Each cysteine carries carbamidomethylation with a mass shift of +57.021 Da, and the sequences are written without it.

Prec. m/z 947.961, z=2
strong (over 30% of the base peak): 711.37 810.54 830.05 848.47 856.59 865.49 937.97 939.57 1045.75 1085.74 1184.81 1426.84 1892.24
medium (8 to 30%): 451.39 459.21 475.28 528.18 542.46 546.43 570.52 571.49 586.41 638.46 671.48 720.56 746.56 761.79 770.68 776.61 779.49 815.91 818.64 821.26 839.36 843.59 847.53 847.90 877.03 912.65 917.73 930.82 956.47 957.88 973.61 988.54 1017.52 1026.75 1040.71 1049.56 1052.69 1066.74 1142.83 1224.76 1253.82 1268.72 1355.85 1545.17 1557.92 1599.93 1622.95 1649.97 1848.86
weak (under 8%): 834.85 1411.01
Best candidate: SGKPVTTGDLEVGNAMTAF
Estimated probability: 99%
Matched intensity: 48% | Cleavages seen: 12 of 18 | Observed mass: 1893.907 Da | Peptide ends: one end was not made by the enzyme | Order not fixed by the main ion series: S1-K3, P4-V5, G8-D9, G13-N14, A15-M16
Identified fragments: 451.39 is b5-H2O+ or y4-H2O+, 542.46 is a6+, 570.52 is b6+, 671.48 is b7+, 711.37 is y7+, 779.49 is b16++, 810.54 is y8+, 830.05 is b17++, 843.59 is b9+, 865.49 is b18++, 939.57 is y9+, 1052.69 is y10+, 1085.74 is b11+, 1184.81 is b12+, 1224.76 is y12+, 1355.85 is b14+, 1426.84 is y14+, 1557.92 is b16+, 1622.95 is y16+

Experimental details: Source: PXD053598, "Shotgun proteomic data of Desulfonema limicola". The analysed material came from Desulfonema limicola str. Jadebusen. Cell pellets lysed in urea/thiourea buffer, reduced, alkylated, trypsin in-solution digest; 1 µg peptides on nanoRSLC trap plus 25 cm C18 column, 240-min gradient, captive spray ESI positive, amaZon speed ETD ion trap, top-20 MS/MS. Cleavage enzyme: trypsin. Mass spectrometer used: Bruker Daltonics amaZon series. Fragment masses are of low resolution, good to about 0.5 m/z.